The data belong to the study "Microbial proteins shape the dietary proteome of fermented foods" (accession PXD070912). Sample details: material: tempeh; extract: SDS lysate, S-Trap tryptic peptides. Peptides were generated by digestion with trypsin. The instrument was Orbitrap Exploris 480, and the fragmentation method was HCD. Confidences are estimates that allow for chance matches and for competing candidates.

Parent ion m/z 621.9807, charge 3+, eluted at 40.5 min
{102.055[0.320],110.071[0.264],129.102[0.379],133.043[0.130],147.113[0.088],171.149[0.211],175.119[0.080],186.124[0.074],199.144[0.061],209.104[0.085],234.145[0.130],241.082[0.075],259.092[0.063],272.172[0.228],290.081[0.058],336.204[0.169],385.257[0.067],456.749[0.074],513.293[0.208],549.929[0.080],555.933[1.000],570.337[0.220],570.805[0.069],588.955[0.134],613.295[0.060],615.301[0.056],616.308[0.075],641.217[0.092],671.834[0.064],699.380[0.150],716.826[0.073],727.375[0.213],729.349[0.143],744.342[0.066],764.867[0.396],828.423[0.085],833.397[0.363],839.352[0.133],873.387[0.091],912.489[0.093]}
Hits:
1) VVHADSDDLGKGGHELSK, probability 0.99
Mods: none
Elemental formula: C78H126N24O29
Monoisotopic mass: 1862.9123 Da
Mass error: +4.3 ppm
Bond coverage: 11 of 17
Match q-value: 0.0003
Peak labels: 102.06 (imm. E), 110.07 (imm. H), 129.10 (y_1-H2O), 147.11 (y_1), 171.15 (a_2), 186.12 (int(GK)), 199.14 (b_2), 209.10 (int(HA)), 234.15 (y_2), 336.20 (b_3), 456.75 (y_9++), 513.29 (y_10++), 555.93 (y_16+++), 570.81 (y_11++), 588.96 (y_17+++), 616.31 (precursor-NH3+++), 671.83 (y_13++), 727.38 (y_7), 729.35 (y_14++), 764.87 (y_15++), 833.40 (y_16++), 839.35 (b_8), 912.49 (y_9)